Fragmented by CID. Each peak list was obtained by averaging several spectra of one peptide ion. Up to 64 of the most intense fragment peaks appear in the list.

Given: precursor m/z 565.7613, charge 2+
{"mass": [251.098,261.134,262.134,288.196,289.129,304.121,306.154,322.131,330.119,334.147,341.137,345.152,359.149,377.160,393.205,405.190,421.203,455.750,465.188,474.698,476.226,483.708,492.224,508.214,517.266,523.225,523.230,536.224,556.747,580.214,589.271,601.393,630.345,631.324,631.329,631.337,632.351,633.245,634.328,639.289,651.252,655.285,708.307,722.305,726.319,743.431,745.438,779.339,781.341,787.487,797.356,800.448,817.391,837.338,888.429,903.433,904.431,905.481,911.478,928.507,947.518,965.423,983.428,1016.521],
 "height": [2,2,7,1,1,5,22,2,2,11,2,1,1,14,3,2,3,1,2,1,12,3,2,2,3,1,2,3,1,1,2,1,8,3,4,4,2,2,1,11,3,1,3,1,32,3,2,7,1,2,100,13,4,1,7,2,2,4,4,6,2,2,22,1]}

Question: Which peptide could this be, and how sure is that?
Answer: FWASYVDDK (confidence 99%)

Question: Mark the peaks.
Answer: [(251.098, "internal SY"), (262.134, "y2"), (304.121, "internal ASY-H2O"), (306.154, "a2"), (322.131, "internal ASY"), (330.119, "internal VDD"), (334.147, "b2"), (345.152, "internal WAS"), (359.149, "y3-H2O"), (377.160, "y3"), (405.190, "b3"), (421.203, "internal ASYV"), (465.188, "internal SYVD"), (476.226, "y4"), (483.708, "y8-NH3++"), (492.224, "b4"), (508.214, "internal WASY"), (556.747, "prec-H2O++"), (639.289, "y5"), (655.285, "b5"), (708.307, "y6-H2O"), (726.319, "y6"), (779.339, "y7-H2O"), (797.356, "y7"), (965.423, "y8-H2O"), (983.428, "y8")]

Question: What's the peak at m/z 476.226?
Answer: The annotation at m/z 476.226 is y4, which stands for the last 4 residues (VDDK), charge 1+.